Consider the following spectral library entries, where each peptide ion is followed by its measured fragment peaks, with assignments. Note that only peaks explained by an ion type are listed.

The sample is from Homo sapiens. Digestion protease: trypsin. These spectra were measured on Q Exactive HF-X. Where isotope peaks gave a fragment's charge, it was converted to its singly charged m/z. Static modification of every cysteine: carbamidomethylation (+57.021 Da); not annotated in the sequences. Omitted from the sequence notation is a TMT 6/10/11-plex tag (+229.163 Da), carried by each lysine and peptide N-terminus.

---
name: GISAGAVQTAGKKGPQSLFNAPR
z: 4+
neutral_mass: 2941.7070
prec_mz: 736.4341
mzs: [2942.7229,230.1709,686.4049,2030.1957,2158.2561,615.3682,2600.5200,1929.1505,175.1194,785.4744,2385.3789,255.1459,2543.4504,2226.3232,1086.5693,2257.3259,272.1725,400.2767,1857.1602,1443.8335,372.2813,2339.4080,101.0711,2671.5625,287.1924,1914.1769,487.3085,658.4115,1029.5507,2486.4724,804.4401,158.0928,1499.9009,604.3216,120.0809,558.3463]
intensities: [100,14,13,10,10,8,7,7,6,5,4,4,4,4,4,3,3,3,3,3,2,2,2,2,2,2,2,2,2,1,1,1,1,1,1,1]
label: ["parent","cleaved tag","b6","y15","y16","b5","b20","y14","y1","b7","y19","y2-NH3","y21","b17","y10","y17","y2","b2","b13","y11","a2","b18","imm. Q","b21","b1","b14","b3","a6","y9","b19","y7","y1-NH3","b12","y5","imm. F","b4"]
Conf.: 0.99